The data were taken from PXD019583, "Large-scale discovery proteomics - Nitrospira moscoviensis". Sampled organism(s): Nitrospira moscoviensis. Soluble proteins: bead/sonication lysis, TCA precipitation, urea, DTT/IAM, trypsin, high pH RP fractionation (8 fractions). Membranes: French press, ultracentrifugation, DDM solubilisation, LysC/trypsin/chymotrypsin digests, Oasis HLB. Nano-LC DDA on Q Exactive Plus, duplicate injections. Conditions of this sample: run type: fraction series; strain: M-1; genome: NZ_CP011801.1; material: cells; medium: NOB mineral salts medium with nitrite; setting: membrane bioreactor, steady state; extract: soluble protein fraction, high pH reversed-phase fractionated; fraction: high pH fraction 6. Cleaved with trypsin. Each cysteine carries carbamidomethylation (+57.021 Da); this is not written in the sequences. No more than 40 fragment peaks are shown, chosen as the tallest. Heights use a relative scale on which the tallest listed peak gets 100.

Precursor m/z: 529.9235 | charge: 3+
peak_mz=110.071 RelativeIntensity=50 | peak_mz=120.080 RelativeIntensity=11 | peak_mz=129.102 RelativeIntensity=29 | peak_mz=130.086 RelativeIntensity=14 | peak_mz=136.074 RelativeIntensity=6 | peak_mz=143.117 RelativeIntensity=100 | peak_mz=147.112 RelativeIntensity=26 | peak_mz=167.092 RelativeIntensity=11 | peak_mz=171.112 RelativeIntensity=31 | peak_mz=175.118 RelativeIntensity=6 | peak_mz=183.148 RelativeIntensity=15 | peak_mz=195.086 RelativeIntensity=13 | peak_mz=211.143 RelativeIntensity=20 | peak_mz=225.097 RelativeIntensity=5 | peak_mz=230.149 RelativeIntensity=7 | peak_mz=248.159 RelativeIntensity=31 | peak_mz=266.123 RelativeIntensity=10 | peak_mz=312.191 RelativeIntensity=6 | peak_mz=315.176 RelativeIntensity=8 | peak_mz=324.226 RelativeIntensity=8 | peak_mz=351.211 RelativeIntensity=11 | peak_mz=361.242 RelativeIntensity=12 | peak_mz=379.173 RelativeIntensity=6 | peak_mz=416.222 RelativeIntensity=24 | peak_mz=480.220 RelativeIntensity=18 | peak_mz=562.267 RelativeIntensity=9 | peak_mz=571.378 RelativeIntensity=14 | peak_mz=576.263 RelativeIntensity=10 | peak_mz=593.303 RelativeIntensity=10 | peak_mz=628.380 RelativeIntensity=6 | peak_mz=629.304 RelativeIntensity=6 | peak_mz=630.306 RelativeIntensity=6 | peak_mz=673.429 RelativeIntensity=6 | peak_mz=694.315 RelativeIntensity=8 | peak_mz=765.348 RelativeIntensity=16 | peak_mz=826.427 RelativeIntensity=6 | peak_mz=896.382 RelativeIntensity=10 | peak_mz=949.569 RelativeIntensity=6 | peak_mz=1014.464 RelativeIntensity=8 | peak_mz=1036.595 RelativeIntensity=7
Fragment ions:
110.071: imm(H)
416.222: y4-CH4SO
480.220: y4
765.348: b8
896.382: b9
593.303: y5
315.176: y3-CH4SO
694.315: b7
175.118: y1
379.173: y3
Interpretation: AADEHGLAMVLTGM[Oxidation]R - 99%
PTMs: oxidation on M14
Formula: C65H110N20O22S2
Monoisotopic mass: 1586.7545 Da
Order taken from the database: A1-L7, G13-M14